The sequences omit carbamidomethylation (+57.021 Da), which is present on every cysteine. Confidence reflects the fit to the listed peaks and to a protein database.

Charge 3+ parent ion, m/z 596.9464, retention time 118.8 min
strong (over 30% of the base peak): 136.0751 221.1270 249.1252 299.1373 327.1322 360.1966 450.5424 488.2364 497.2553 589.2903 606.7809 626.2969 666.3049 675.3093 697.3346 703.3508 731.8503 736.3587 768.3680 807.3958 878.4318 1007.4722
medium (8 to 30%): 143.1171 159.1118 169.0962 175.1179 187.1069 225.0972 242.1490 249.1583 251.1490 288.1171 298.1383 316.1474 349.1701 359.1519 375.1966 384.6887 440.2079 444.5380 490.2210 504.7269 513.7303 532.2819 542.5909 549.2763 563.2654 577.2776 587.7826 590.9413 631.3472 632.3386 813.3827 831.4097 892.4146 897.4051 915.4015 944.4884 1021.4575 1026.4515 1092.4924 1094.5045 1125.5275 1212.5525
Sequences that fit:
1) YYLHSVEEAAEHNAR (secure, 99%)
Explained intensity: 65%
Fragment ions: [(175.1179, "y1"), (360.1966, "y3"), (497.2553, "y4"), (626.2969, "y5"), (697.3346, "y6"), (349.1701, "y6++"), (768.3680, "y7"), (384.6887, "y7++"), (897.4051, "y8"), (1026.4515, "y9"), (513.7303, "y9++"), (1125.5275, "y10"), (563.2654, "y10++"), (1212.5525, "y11"), (606.7809, "y11++"), (675.3093, "y12++"), (450.5424, "y12+++"), (731.8503, "y13++"), (488.2364, "y13+++"), (813.3827, "y14++"), (542.5909, "y14+++"), (327.1322, "b2"), (577.2776, "b4"), (892.4146, "b7"), (1021.4575, "b8"), (1092.4924, "b9"), (440.2079, "y8-H2O++"), (504.7269, "y9-H2O++"), (666.3049, "y12-H2O++"), (299.1373, "a2"), (549.2763, "a4"), (590.9413, "prec-H2O+++"), (159.1118, "int SV-CO"), (169.0962, "int SV-H2O"), (187.1069, "int SV"), (225.0972, "int HS"), (251.1490, "int LH"), (298.1383, "int SVE-H2O"), (316.1474, "int SVE"), (136.0751, "imm(Y)")]

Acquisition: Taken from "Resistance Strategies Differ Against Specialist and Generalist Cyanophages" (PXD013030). Sample conditions: organism: Synechococcus; treatment: cyanophage infection. Peptides were generated by digestion with trypsin. How were the spectra acquired? On Q Exactive, using HCD.